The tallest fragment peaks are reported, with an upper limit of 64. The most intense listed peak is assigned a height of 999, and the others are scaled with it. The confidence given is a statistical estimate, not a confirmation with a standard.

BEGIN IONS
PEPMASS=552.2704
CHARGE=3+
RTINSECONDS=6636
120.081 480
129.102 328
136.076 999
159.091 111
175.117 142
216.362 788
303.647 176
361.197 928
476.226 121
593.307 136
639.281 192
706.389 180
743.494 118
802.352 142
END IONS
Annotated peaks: 175.117 (y(1) +R), 361.197 (y(2) +W), 476.226 (y(3) +D), 639.281 (y(4) +Y), 802.352 (y(5) +Y), 593.307 (b(6)), 706.389 (b(7) +L), 120.081 (F immonium), 136.076 (Y immonium), 159.091 (W immonium)
Best candidate: GGLLHDLFYYDWR [near certain]
Calculated monoisotopic mass: 1653.7940 Da; Bonds covered: 7 of 12; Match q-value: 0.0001; Residues whose order the peaks leave open: G1-D6

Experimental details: In terms of species, the sample is from Streptococcus mutans serotype C. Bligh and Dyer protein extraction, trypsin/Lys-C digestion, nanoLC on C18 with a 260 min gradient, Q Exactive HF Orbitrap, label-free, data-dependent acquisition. Recorded for this sample: material: cytoplasmic membrane; medium: Terleckyj defined medium; genotype: sfp deletion. Peptides were produced with trypsin as the protease. The data come from Q Exactive HF.